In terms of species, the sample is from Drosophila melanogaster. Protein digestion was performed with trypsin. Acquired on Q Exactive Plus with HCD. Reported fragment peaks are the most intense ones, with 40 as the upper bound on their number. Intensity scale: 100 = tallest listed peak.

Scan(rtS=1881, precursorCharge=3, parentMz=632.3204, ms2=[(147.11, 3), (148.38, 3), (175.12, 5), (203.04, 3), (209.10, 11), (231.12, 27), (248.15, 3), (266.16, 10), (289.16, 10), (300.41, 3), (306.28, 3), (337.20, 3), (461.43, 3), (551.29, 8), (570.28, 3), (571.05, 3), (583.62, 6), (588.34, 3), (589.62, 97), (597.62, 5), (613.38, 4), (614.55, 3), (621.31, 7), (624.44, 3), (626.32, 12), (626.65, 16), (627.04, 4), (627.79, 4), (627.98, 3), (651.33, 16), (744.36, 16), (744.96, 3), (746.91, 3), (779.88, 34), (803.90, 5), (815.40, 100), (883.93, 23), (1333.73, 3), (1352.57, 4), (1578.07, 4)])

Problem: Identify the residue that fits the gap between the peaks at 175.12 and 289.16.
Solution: The gap is 114.04, which matches asparagine (N), residue mass 114.04.

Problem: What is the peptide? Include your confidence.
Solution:
- KHAAADAEAQSLRQENR [0.99]

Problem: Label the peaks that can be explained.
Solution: 815.40 [y15^2+] | 589.62 [y16^3+] | 779.88 [y14^2+] | 883.93 [y16^2+] | 744.36 [y13^2+] | 626.65 [prec-NH3^3+] | 651.33 [y11^2+] | 626.32 [prec-H2O^3+] | 209.10 [internal HA] | 266.16 [b2] | 289.16 [y2] | 551.29 [y9^2+] | 175.12 [y1] | 803.90 [b15^2+] | 248.15 [b2-H2O] | 337.20 [b3]